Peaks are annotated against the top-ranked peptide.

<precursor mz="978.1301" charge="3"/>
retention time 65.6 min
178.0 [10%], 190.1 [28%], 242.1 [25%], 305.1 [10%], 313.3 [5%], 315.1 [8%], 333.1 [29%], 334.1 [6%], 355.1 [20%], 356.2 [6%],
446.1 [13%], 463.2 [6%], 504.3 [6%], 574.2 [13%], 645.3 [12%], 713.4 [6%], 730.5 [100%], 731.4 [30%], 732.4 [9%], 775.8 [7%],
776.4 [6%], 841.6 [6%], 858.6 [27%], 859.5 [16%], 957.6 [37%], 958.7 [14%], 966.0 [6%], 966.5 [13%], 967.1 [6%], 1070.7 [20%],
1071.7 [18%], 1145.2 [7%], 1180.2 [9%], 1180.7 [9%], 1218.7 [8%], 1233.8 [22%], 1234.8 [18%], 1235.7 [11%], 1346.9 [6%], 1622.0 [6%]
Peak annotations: y4 = 504.3, y6 = 730.5, y7 = 858.6, y8 = 957.6, y9 = 1070.7, y10 = 1233.8, y11 = 1346.9, y14 = 1622.0, y17^2+ = 966.5, y21^2+ = 1180.2, b2 = 333.1, b3 = 446.1, b4 = 574.2, b5 = 645.3, y6-NH3 = 713.4, b2-H2O = 315.1, a2 = 305.1, y6 M+1 = 731.4, y8 M+1 = 958.7, y10 M+1 = 1234.8
Putative peptide: [+57.0215]-DC[+57.0215]LQALEDGHDTSSIYLVKPENTNR, favoured; else D[+57.0215]C[+57.0215]LQALEDGHDTSSIYLVKPENTNR, outside chance
The peaks do not settle the modification site.

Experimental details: The sample was digested using trypsin. How were the ions fragmented? By HCD. Fragment masses are of low resolution, good to about 0.5 m/z.